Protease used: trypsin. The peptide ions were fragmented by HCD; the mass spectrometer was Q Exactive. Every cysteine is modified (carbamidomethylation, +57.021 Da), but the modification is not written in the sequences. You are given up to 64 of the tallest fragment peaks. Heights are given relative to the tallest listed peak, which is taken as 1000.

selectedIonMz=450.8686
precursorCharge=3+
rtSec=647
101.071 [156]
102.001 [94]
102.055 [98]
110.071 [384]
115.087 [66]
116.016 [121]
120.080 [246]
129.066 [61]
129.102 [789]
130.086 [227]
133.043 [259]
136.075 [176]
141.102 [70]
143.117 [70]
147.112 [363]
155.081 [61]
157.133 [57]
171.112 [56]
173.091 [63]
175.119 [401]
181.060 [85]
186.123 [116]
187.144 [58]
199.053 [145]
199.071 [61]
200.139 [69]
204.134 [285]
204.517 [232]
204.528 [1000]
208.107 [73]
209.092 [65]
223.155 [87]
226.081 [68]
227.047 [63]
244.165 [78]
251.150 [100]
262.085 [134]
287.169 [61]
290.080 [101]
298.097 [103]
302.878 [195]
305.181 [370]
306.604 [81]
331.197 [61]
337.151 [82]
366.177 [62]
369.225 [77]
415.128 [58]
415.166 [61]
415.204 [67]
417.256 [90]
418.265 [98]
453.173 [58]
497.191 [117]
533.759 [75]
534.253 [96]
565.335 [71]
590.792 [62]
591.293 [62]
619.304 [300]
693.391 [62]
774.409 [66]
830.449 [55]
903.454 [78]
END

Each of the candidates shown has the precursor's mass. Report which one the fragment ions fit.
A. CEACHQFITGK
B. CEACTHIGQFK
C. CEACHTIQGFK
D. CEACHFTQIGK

A fits best.

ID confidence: very high, 99%
Assigned peaks: 129.102: y1-H2O+; 110.071: Imm-H; 305.181: y3+; 147.112: y1+; 204.134: y2+; 133.043: a1+; 120.080: Imm-F; 130.086: y1-NH3+; 101.071: Imm-Q; 262.085: a2+; 497.191: int(ACHQ); 186.123: y2-H2O+; 290.080: b2+; 418.265: y4+; 102.055: Imm-E; 565.335: y5+; 693.391: y6+; 287.169: y3-H2O+; 830.449: y7+